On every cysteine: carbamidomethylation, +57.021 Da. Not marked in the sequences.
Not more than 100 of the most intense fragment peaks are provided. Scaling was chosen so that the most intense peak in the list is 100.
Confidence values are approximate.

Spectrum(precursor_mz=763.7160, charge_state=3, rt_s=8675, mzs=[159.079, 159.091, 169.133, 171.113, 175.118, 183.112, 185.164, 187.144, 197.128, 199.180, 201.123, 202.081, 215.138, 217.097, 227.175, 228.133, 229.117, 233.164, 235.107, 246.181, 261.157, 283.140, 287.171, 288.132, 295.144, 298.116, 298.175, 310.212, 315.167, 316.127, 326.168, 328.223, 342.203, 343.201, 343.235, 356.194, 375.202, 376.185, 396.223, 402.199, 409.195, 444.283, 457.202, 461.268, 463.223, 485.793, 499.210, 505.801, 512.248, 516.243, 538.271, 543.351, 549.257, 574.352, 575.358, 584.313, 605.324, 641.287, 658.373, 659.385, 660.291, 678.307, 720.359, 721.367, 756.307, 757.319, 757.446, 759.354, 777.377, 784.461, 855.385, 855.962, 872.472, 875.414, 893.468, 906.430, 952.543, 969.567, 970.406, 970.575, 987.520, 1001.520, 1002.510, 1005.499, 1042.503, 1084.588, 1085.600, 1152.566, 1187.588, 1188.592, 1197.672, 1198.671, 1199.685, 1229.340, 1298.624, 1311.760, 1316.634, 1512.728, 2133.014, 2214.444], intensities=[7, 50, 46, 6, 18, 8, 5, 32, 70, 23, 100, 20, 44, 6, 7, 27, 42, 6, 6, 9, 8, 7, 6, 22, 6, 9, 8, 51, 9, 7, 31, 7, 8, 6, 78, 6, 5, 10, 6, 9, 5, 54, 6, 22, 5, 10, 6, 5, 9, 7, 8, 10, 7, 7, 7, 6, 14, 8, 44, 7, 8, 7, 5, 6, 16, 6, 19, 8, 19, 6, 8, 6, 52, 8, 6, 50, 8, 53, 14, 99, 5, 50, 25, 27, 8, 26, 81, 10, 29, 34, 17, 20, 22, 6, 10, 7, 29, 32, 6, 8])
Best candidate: DIFSASGVPVEWEDVDVTPVK
Assignment confidence: 0.99
Alternatives: none
Formula: C104H157N23O35 | Theoretical neutral mass: 2288.1212 Da | Precursor mass error: +2.2 ppm | Explained intensity: 38% | Backbone bonds with an ion: 15 of 20 | Protein: isocitrate dehydrogenase (NAD(+)) (MEDL_51462, A0A8S3TZL8) | Location: 53-73 | Organism: Mytilus edulis | Stretches of unproven order: D1-I2, A5-G7, P9-V10, V20-K21
What each peak is: 246.181 (y2); 343.235 (y3); 444.283 (y4); 543.351 (y5); 658.373 (y6); 757.446 (y7); 872.472 (y8); 1001.520 (y9); 1187.588 (y10); 1316.634 (y11); 229.117 (b2); 376.185 (b3); 463.223 (b4); 678.307 (b7); 777.377 (b8); 1298.624 (y11-H2O); 516.243 (b5-H2O); 660.291 (b7-H2O); 759.354 (b8-H2O); 201.123 (a2); 298.175 (VTP internal); 315.167 (ASGV internal); 326.168 (PVE internal); 512.248 (PVEW internal); 159.091 (imm. W); 1188.592 (y10+i)
Another precursor seems to contribute: LTLIDPANLLSNLK, 2+, precursor 762.95. Ions: 215.138 (b2); 328.223 (b3); 461.268 (y4); 574.352 (y5); 969.567 (y9)

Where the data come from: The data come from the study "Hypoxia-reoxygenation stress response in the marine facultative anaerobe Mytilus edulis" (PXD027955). Species: Mytilus edulis. The sample: material: digestive gland mitochondria; extract: phosphoprotein enrichment; treatment: hypoxia-reoxygenation (10 min anoxia, 15 min reoxygenation). Proteins were subjected to digestion with trypsin. Which instrument? Q Exactive.